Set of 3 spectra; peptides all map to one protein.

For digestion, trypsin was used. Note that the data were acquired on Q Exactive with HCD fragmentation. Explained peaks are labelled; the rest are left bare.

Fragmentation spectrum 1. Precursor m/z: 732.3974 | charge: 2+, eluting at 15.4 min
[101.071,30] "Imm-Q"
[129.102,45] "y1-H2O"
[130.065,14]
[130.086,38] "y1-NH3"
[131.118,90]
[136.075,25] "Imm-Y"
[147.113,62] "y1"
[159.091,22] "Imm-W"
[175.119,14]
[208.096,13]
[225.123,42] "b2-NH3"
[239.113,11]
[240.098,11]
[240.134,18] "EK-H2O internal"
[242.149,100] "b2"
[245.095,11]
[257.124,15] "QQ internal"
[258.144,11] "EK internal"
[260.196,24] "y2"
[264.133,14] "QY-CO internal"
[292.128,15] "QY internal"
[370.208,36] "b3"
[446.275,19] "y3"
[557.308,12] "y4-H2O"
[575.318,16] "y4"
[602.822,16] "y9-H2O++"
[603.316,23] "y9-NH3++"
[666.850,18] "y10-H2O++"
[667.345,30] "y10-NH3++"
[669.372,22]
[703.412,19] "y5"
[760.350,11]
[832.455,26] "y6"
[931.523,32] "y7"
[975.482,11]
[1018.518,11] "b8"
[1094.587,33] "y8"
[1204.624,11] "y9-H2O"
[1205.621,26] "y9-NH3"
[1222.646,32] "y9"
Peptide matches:
- LQQYVEKEWIK: 99%

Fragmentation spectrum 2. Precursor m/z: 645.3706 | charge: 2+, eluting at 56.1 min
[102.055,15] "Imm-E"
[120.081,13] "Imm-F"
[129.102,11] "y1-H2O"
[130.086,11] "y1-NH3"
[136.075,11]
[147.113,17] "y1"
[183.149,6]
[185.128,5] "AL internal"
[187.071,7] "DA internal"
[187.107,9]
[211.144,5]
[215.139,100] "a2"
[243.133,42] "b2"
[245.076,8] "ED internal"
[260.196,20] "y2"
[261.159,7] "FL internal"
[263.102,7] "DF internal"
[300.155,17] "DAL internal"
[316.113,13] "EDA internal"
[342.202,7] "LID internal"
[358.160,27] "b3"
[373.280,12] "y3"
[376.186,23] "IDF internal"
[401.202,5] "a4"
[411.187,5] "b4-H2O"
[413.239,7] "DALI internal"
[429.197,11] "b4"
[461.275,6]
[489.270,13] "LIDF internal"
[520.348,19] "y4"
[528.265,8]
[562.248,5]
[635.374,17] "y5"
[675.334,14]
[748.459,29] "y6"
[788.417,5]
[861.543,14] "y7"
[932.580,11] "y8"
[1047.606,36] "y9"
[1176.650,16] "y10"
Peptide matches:
- IEDALIDFLLK: 99%

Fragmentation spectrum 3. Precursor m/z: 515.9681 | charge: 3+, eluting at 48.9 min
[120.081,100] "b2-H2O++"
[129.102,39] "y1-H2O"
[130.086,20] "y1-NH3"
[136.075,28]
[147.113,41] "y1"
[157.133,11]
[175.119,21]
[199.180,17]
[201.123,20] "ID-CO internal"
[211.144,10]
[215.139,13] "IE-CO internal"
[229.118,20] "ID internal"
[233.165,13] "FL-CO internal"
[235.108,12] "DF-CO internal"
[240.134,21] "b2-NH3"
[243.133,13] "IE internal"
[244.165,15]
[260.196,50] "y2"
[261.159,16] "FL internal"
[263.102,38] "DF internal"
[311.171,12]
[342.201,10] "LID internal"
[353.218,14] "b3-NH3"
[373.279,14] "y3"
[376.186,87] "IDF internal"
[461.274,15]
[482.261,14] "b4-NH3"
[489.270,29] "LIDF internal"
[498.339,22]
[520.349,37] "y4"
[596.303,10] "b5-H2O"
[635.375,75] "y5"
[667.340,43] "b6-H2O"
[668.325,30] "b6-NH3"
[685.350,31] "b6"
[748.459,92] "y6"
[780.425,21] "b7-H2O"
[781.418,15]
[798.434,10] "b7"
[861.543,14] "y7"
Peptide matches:
- QKIEDALIDFLLK: 99%

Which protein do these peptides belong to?
DUF1911 domain-containing protein (Cthe_2010, A3DGZ5, Acetivibrio thermocellus).

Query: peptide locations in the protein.
QKIEDALIDFLLK (130-142), IEDALIDFLLK (132-142), LQQYVEKEWIK (184-194).

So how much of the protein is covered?
Coverage by residue: 24 of 412 (6%).